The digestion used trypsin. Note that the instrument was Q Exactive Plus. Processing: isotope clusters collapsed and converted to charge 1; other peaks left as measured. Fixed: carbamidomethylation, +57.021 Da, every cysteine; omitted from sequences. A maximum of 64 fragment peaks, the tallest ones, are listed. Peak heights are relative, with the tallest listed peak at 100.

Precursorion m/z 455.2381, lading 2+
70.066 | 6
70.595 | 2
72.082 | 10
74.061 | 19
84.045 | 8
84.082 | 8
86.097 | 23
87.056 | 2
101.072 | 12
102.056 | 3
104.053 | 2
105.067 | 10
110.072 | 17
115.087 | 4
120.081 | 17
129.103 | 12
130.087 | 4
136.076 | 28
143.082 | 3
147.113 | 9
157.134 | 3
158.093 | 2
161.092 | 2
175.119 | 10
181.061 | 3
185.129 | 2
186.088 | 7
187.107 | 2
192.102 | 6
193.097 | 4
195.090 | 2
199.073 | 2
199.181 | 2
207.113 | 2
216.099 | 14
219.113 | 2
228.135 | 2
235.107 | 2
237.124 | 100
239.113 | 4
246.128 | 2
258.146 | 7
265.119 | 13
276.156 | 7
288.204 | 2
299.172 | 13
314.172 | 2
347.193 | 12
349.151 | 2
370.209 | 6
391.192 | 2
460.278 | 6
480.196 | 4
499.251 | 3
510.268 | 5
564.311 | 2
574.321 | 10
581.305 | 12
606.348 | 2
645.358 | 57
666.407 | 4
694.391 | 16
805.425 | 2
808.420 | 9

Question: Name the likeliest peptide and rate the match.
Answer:
1. TYANLAEK, 99%

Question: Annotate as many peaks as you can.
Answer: 74.061 is a1, 84.045 is immonium E-H2O, 84.082 is immonium K-NH3, 86.097 is immonium L/I, 87.056 is immonium N, 102.056 is immonium E, 129.103 is y1-H2O, 130.087 is y1-NH3, 136.076 is immonium Y, 147.113 is y1, 157.134 is int LA-CO, 158.093 is int AN-CO, 185.129 is int LA, 186.088 is int AN, 207.113 is int YA-CO, 228.135 is int NL, 235.107 is int YA, 237.124 is a2, 258.146 is y2-H2O, 265.119 is b2, 276.156 is y2, 299.172 is int ANL, 314.172 is int LAE, 347.193 is y3, 349.151 is int YAN, 370.209 is int ANLA, 460.278 is y4, 574.321 is y5, 645.358 is y6, 808.420 is y7

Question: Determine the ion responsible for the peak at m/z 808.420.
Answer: m/z 808.420 is identified as y7, representing the last 7 residues (YANLAEK), charge 1+.

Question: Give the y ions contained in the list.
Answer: y1, y2, y3, y4, y5, y6 and y7.

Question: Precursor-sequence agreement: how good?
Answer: The error is +1.4 ppm relative to the theoretical m/z of 455.2374.

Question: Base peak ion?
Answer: That's a2 at m/z 237.124, in other words the first 2 residues (TY), charge 1+, minus CO.